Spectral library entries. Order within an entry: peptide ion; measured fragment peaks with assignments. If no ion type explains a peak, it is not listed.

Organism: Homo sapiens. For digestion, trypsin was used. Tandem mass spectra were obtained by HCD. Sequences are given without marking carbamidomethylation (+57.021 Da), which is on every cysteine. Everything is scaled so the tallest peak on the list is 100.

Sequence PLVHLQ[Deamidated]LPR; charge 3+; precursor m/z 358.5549
(382.72, 100) "y6^2"; (627.38, 85) "y5"; (514.30, 81) "y4"; (385.26, 45) "y3"; (272.17, 35) "y2"; (764.44, 27) "y6"; (447.27, 26) "b4"; (255.14, 22) "y2-NH3"
(350.22, 21) "internal LVH"; (183.15, 21) "a2"; (237.13, 19) "internal VH"; (488.80, 17) "y8^2"; (432.26, 16) "y7^2"; (496.29, 13) "y4-H2O"; (419.28, 13) "a4"; (251.15, 12) "internal HL"
(209.14, 10) "internal VH-CO"; (345.20, 9) "b6^2"; (243.13, 8) "internal LQ[Deamidated]"; (215.14, 8) "internal LQ[Deamidated]-CO"; (223.16, 7) "internal HL-CO"; (224.14, 7) "b4^2"; (310.21, 6) "b3"; (493.28, 4) "internal HLQ[Deamidated]L"
(689.40, 4) "b6"; (368.23, 2) "y3-NH3"; (863.51, 2) "y7"; (314.20, 2) "y5^2"; (280.68, 2) "b5^2"; (380.19, 2) "internal HLQ[Deamidated]"
Conf.: 99%

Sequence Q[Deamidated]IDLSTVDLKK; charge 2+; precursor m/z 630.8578
(790.47, 100) "y7"; (215.14, 77) "a2"; (1018.58, 66) "y9"; (621.85, 54) "parent-H2O^2"; (340.15, 42) "b3-H2O"; (703.44, 41) "y6"; (225.12, 28) "b2-H2O"; (388.29, 26) "y3"
(903.55, 24) "y8"; (358.16, 24) "b3"; (503.32, 21) "y4"; (453.24, 20) "b4-H2O"; (129.10, 17) "y1-H2O"; (602.39, 17) "y5"; (147.11, 16) "y1"; (275.21, 14) "y2"
(243.13, 13) "b2"; (201.12, 12) "internal LS"; (540.27, 12) "b5-H2O"; (509.80, 10) "y9^2"; (452.28, 9) "y8^2"; (130.09, 8) "y1-NH3"; (316.15, 6) "internal DLS"; (229.12, 6) "internal ID"
(242.19, 6) "internal LK"; (471.25, 6) "b4"; (443.25, 5) "a4"; (403.18, 4) "internal STVD"; (298.14, 3) "internal DLS-H2O"; (772.46, 3) "y7-H2O"; (257.20, 3) "y2-H2O"; (1000.57, 3) "y9-H2O"
(685.43, 2) "y6-H2O"; (558.28, 2) "b5"; (740.39, 2) "b7-H2O"; (873.42, 2) "b8"; (183.11, 2) "internal LS-H2O"
Conf.: 99%

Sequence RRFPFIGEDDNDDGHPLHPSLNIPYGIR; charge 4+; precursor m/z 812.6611
(1129.64, 100) "y10"; (886.39, 42) "b15^2"; (110.07, 42) "Imm-H"; (991.46, 31) "b17^2"; (605.34, 28) "y5"; (789.35, 24) "b13^2"; (565.32, 18) "y10^2"; (707.00, 17) "b18^3"
(1059.99, 17) "b18^2"; (617.30, 17) "b10^2"; (559.79, 15) "b9^2"; (817.86, 15) "b14^2"; (731.84, 14) "b12^2"; (591.27, 14) "b15^3"; (1032.58, 13) "y9"; (624.85, 13) "y11-H2O^2"
(738.92, 13) "y13^2"; (661.31, 12) "b17^3"; (832.47, 11) "y7"; (808.40, 11) "parent-NH3^4"; (633.85, 11) "y11^2"; (1266.70, 11) "y11"; (808.65, 9) "parent-NH3^4 13C"; (945.55, 8) "y8"
(348.20, 7) "internal HPL"; (844.07, 7) "b22^3"; (235.12, 6) "internal HP"; (175.12, 6) "y1"; (835.96, 6) "y15^2"; (623.62, 6) "b16^3"; (718.43, 5) "y6"; (412.22, 5) "internal PSLN"
(808.16, 5) "parent-H2O^4"; (1008.01, 4) "y18^2"; (934.92, 4) "b16^2"; (1476.83, 4) "y13"; (877.88, 4) "b15-NH3^2"; (893.48, 4) "y16^2"; (525.30, 3) "internal PSLNI"; (1118.59, 3) "b9"
(687.37, 3) "b5-NH3"; (982.95, 3) "b17-NH3^2"; (502.28, 3) "b8^2"; (877.39, 3) "b15-H2O^2"; (1379.78, 3) "y12"; (588.31, 3) "y5-NH3"; (1111.62, 3) "y10-H2O"; (1216.57, 3) "b10-NH3"
Conf.: 99%